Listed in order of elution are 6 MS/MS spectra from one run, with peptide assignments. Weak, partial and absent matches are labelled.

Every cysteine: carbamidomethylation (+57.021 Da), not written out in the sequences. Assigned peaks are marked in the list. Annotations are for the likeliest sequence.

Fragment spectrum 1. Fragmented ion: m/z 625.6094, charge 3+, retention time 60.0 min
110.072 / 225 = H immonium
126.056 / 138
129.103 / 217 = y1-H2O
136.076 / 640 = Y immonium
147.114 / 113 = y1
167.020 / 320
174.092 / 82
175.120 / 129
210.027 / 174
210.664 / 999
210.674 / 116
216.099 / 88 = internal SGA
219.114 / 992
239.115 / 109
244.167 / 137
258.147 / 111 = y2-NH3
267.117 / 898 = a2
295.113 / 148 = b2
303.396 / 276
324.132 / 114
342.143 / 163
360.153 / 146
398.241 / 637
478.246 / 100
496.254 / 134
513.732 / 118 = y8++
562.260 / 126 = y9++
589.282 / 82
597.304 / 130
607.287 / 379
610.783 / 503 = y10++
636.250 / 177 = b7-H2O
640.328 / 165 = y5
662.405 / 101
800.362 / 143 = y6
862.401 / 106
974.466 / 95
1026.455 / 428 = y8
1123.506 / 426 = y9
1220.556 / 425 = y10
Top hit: YMSGSGAPPPECPMHQK isolated at M+1
Conf.: good
Modified residues: only the fixed ones | Bonds covered: 7 of 16 | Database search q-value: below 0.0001

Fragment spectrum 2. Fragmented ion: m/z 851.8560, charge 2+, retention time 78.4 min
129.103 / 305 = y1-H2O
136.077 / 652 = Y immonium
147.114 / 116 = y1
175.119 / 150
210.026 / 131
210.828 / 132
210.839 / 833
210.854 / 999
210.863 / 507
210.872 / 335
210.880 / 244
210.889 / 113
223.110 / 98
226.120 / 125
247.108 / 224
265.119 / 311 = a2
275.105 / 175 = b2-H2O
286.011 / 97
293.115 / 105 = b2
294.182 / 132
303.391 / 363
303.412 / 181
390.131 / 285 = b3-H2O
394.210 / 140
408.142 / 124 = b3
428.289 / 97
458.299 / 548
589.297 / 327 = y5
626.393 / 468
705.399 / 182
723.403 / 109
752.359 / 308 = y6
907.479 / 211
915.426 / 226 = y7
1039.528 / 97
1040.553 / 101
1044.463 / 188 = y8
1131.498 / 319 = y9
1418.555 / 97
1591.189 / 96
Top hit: EYDYSEYYGQEQK isolated at M+1
Conf.: firm
Modified residues: none | Bonds covered: 8 of 12 | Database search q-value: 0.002

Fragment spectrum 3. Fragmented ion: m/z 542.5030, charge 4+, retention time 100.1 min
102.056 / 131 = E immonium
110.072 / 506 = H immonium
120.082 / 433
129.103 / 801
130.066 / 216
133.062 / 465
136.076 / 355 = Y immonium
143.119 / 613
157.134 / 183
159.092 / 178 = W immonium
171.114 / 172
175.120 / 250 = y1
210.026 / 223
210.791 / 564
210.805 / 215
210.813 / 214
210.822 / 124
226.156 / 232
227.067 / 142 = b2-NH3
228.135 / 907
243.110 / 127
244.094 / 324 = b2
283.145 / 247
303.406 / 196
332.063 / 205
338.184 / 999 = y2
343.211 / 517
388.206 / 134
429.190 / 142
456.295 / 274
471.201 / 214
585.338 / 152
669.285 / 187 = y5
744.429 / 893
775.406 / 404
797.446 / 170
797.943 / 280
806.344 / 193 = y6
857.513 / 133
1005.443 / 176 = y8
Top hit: DQLDKWTCIAQHESDYR isolated at M+2
Conf.: good
Modified residues: only the fixed ones | Bonds covered: 6 of 16 | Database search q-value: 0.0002

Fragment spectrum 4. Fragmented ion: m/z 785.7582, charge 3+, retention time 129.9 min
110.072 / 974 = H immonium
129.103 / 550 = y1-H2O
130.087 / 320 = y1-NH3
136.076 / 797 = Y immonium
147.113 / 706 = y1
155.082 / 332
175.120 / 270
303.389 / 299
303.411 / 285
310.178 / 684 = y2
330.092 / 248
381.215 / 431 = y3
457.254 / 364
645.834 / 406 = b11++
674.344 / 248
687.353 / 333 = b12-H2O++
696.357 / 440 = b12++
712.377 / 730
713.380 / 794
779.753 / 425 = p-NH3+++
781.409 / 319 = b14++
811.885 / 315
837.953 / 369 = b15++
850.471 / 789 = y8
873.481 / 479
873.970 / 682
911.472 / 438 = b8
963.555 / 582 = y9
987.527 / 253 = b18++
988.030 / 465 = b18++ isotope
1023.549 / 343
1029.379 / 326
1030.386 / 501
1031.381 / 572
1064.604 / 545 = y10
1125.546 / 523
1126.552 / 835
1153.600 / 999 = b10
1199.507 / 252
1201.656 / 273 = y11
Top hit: VRQGNVQELEHTIGLAVEAYK isolated at M+1
Conf.: firm
Modified residues: none | Bonds covered: 10 of 20 | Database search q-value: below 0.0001

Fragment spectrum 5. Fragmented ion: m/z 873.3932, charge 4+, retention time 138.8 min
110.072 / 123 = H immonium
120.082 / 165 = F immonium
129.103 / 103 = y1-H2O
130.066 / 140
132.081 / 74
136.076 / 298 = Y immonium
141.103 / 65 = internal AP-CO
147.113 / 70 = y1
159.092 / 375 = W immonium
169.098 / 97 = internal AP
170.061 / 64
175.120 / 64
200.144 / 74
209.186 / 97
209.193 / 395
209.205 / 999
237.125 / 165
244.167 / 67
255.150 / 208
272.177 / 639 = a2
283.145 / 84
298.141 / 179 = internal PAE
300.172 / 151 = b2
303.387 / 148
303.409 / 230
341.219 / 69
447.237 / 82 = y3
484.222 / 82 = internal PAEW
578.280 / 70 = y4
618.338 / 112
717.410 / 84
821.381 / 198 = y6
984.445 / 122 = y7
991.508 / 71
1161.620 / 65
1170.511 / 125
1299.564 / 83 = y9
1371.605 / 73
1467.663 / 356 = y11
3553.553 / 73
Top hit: WIEFAPHVNMDYDGSM[Oxidation]IPAEWYGWMHYK isolated at M+1
Conf.: tentative
Next best: WIEFAPHVNM[Oxidation]DYDGSMIPAEWYGWMHYK isolated at M+1 - tentative
Same sequence; the site is what is uncertain.

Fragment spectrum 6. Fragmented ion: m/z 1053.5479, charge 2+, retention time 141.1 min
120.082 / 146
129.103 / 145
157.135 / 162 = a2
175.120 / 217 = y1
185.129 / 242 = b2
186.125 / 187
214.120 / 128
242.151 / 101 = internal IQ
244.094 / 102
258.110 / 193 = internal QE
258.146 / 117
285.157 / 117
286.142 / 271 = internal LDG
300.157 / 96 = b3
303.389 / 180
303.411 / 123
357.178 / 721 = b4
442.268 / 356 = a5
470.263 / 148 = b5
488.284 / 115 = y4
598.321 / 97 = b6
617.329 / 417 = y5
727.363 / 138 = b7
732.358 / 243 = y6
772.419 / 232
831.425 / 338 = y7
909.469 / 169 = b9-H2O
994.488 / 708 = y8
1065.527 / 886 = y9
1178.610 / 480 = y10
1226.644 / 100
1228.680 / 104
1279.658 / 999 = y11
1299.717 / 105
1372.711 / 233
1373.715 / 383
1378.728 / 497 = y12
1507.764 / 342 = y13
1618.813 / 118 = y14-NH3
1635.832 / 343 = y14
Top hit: ALDGIQEVTLAYVDEAIER isolated at M+1
Conf.: firm
Modified residues: none | Bonds covered: 15 of 18 | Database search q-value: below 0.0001

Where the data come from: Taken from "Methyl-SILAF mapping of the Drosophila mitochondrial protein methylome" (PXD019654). The sample was taken from Drosophila melanogaster. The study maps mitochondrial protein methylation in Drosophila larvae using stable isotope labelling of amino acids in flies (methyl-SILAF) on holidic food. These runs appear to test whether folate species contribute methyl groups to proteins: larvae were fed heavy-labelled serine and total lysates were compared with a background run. Digestion: trypsin. Fragmentation | HCD.